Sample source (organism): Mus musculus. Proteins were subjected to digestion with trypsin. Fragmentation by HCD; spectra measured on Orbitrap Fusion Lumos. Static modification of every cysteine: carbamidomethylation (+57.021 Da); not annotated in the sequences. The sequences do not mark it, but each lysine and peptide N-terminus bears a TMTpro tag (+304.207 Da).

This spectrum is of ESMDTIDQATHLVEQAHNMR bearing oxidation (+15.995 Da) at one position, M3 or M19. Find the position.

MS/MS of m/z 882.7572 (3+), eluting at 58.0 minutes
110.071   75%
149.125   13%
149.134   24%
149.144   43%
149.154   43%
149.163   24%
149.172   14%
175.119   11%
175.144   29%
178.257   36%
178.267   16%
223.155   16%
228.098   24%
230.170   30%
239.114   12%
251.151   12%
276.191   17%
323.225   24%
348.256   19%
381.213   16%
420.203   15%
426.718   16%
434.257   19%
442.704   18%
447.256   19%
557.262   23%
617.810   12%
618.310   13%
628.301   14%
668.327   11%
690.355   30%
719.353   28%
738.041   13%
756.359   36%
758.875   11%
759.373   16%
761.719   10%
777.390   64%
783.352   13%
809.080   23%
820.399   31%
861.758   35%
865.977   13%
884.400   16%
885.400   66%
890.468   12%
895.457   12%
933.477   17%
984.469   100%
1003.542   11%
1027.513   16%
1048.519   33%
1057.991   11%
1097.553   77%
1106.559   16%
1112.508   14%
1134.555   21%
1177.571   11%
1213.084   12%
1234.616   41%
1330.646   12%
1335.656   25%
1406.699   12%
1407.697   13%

Compatible with y7 at 885.400, y8 at 984.469 and y9 at 1097.553: M3. Not compatible: M19. The site is M3: ESM[Oxidation]DTIDQATHLVEQAHNMR.

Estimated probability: 99%
Peak assignments: {"y1": 175.119, "y3": 420.203, "y4": 557.262, "y5": 628.301, "y6": 756.359, "y7": 885.400, "y8": 984.469, "y9": 1097.553, "y10": 1234.616, "y10++": 617.810, "y11": 1335.656, "y12": 1406.699, "b1": 434.257, "b3": 668.327, "b4": 783.352, "b5": 884.400, "b7": 1112.508, "y13-H2O++": 758.875, "y13-NH3++": 759.373, "b4-CH4SO": 719.353, "b5-CH4SO": 820.399, "b7-CH4SO": 1048.519, "imm(H)": 110.071, "y10++ 13C": 618.310, "y12 13C": 1407.697}